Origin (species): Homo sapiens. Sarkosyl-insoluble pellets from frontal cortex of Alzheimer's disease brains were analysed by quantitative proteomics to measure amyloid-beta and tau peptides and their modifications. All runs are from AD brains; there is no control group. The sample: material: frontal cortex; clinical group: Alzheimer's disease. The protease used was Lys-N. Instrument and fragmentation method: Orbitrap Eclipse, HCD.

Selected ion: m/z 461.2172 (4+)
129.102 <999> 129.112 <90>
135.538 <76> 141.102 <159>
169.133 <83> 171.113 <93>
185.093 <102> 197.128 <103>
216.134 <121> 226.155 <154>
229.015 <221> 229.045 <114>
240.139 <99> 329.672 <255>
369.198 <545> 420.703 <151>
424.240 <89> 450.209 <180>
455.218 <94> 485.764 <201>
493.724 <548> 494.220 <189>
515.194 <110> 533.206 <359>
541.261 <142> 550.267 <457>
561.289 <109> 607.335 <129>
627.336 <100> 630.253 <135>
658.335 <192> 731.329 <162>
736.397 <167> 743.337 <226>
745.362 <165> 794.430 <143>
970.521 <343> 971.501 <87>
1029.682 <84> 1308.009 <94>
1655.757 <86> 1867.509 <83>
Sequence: KC(cam)DEPILSN(deam)RSGDHRG (fairly high, 85%)
Modifications: carbamidomethylation on C2 and deamidation on N9
Error: -4.8 ppm
Explained intensity: 35%
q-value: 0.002
Taxon: Homo sapiens
Residues whose order the peaks leave open: K1-E4, N9-D13, H14-G16
What each peak is: [(369.198, "y3"), (450.209, "y8^2"), (455.218, "internal DEPI"), (493.724, "y9^2"), (515.194, "b4-18"), (533.206, "b4"), (541.261, "y10-18^2"), (550.267, "y10^2"), (630.253, "b5"), (743.337, "b6")]